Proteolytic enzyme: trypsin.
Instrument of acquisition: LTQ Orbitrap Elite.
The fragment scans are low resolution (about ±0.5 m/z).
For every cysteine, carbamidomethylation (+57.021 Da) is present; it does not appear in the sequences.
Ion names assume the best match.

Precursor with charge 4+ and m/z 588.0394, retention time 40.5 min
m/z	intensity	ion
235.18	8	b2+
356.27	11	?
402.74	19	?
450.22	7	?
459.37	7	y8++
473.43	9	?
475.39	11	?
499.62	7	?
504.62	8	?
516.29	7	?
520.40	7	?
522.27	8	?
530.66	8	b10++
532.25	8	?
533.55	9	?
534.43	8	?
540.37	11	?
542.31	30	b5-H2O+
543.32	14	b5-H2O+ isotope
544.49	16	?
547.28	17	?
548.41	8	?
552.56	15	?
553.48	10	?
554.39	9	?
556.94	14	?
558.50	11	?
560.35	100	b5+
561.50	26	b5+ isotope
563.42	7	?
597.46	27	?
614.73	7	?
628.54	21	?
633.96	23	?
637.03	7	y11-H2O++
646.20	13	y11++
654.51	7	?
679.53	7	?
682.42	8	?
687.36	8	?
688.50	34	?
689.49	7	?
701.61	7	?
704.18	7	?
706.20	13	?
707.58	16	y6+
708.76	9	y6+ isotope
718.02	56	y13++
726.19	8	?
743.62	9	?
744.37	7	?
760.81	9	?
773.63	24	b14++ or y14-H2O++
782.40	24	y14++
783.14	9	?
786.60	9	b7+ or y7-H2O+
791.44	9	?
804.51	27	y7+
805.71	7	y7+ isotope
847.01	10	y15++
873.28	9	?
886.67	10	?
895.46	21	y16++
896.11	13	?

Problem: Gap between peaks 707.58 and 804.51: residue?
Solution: The gap is 96.93, which matches proline (P), residue mass 97.05.

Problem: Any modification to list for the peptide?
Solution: No.

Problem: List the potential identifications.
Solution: HPEPVPEEGSEDELPPQVHKV
Posterior probability: 0.99

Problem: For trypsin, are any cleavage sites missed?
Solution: Yes: after K20 (1 in all).

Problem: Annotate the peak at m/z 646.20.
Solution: The peak at m/z 646.20 belongs to y11++, i.e. the last 11 residues (EDELPPQVHKV), charge 2+.